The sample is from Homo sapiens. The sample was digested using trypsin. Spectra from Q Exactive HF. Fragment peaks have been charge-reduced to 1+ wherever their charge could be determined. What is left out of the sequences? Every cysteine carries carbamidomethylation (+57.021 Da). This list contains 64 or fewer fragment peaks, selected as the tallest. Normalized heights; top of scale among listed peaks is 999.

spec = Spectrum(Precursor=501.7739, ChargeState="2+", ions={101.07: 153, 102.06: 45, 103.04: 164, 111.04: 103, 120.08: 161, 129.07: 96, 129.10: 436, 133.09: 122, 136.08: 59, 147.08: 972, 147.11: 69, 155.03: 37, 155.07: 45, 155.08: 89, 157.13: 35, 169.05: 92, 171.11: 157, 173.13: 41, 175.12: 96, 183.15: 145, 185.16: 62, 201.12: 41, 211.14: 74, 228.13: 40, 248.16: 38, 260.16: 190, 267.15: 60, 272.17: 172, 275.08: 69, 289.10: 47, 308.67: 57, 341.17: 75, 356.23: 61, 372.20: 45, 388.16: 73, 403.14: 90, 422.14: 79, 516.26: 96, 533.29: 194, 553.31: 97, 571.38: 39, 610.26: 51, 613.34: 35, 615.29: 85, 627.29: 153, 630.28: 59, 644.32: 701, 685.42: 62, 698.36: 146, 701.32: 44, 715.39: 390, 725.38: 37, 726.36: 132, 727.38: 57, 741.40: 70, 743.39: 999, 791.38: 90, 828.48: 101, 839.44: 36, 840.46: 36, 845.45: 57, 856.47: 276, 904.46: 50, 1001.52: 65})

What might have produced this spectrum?
KLNCQVIGA
Confidence: 99%
Other candidates: none

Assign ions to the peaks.
101.07 [imm. Q], 129.07 [y2-H2O], 147.08 [y2], 171.11 [int. IG], 228.13 [int. LN], 260.16 [y3], 275.08 [int. NC], 289.10 [int. CQ], 356.23 [b3], 372.20 [b6++], 388.16 [int. LNC], 403.14 [int. NCQ], 516.26 [b4], 627.29 [b5-NH3], 644.32 [b5], 715.39 [a6], 725.38 [b6-H2O], 726.36 [b6-NH3], 743.39 [b6], 828.48 [a7], 839.44 [b7-NH3], 856.47 [b7]

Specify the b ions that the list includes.
b3, b4, b5, b6 and b7.

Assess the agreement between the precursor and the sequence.
With a calculated m/z of 501.7737, the error comes to +0.4 ppm.

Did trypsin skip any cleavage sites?
1 missed: after K1.